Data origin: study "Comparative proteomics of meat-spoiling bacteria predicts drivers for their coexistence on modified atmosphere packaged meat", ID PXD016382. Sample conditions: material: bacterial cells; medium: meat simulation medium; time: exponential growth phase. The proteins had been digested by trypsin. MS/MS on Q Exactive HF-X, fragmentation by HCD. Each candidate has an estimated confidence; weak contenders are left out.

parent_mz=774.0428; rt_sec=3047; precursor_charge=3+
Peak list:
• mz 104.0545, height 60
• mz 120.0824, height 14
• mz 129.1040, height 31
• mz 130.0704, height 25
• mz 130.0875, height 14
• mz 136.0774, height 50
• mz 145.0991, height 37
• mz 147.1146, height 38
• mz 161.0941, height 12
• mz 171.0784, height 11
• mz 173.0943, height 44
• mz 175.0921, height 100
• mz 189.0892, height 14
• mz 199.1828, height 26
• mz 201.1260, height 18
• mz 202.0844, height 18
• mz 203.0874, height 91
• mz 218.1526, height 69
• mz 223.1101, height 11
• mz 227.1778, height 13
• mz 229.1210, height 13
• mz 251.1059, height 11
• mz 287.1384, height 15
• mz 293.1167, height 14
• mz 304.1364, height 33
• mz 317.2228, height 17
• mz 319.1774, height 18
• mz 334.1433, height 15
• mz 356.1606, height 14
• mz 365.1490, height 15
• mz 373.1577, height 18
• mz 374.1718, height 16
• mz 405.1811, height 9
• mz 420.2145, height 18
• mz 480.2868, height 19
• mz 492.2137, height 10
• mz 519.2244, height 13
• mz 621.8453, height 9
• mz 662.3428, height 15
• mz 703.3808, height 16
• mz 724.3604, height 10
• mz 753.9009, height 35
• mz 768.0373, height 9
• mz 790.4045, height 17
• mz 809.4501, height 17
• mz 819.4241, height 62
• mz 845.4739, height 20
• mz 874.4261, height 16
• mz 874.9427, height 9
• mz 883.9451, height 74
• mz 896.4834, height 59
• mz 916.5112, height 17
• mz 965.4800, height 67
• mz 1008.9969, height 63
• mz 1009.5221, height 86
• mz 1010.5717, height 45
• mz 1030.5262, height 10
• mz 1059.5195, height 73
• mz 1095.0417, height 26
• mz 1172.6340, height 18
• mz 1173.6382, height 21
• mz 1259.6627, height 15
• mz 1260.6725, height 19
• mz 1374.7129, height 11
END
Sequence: MATSYEMTYIVRPDLESDAK
Reliability: secure, 99%
Mods: none | Formula: C100H158N24O35S2 | Monoisotopic mass: 2319.0763 Da | Precursor mass error: +13.0 ppm | Matched intensity: 66% | Bonds covered: 15 of 19 | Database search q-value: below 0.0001 | Measured neutral mass: 2319.107 Da
Interpreted peaks:
a2 175.09
b2 203.09
y15²⁺ 883.95
y18²⁺ 1059.52
y2 218.15
y16²⁺ 965.48
y17²⁺ 1009.00
y14²⁺ 819.42
immonium M 104.05
immonium Y 136.08
int. AT 173.09
y1 147.11
int. AT-CO 145.10
y13²⁺ 753.90
b3 304.14
y1-H2O 129.10
y19²⁺ 1095.04
b4-H2O 373.16
y2-NH3 201.13
y4 420.21
y12²⁺ 703.38
y8 874.43
y6 662.34
int. TS 189.09
int. YE 293.12
y1-NH3 130.09
int. DL 229.12
int. TS-CO 161.09
int. TS-H2O 171.08
int. SY-CO 223.11
int. SY 251.11
y9 1030.53
y15-H2O²⁺ 874.94
y11²⁺ 621.85
precursor-H2O³⁺ 768.04